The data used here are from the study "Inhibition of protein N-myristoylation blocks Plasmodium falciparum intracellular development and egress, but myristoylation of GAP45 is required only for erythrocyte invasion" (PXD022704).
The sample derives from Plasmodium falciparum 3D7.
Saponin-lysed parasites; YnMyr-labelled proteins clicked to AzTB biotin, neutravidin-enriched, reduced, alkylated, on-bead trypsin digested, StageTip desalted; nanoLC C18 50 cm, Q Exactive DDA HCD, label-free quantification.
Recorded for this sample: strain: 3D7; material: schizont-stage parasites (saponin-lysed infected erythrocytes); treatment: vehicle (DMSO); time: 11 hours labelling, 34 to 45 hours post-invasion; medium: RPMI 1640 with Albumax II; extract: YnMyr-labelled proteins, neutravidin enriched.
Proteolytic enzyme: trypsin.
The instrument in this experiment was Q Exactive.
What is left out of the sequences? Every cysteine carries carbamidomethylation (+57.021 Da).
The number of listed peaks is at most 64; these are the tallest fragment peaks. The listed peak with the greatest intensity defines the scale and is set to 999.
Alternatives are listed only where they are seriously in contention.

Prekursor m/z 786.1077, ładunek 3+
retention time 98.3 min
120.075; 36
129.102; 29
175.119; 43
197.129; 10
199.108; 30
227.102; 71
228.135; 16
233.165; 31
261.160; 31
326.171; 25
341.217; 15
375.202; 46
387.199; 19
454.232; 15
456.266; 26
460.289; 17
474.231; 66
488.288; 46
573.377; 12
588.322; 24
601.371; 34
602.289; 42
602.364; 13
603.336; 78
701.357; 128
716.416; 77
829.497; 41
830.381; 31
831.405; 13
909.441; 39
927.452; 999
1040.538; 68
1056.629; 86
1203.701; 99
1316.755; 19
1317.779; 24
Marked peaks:
- y1, 175.12
- y3, 387.20
- y4, 474.23
- y5, 602.29
- y6, 701.36
- y8, 927.45
- y9, 1040.54
- b2, 261.16
- b3, 375.20
- b4, 488.29
- b5, 601.37
- b9, 1056.63
- b10, 1203.70
- y8-H2O, 909.44
- a2, 233.17
- a4, 460.29
- a5, 573.38
- PV internal, 197.13
- PE-CO internal, 199.11
- PE internal, 227.10
- LN internal, 228.14
- PEV internal, 326.17
- LNL internal, 341.22
- PEVQ internal, 454.23
- KPVM internal, 456.27
- PVMFL internal, 588.32
First choice: FLNLIKPVMFLLPEVQSPDR - 99%
Molecular formula: C111H178N26O28S; Calculated monoisotopic mass: 2355.3025 Da; Explained intensity: 85%; Bonds covered: 13 of 19; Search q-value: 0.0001; From protein: Protein transport protein SEC61 subunit alpha (PF3D7_1346100, Q8IDN6); Taxon: Plasmodium falciparum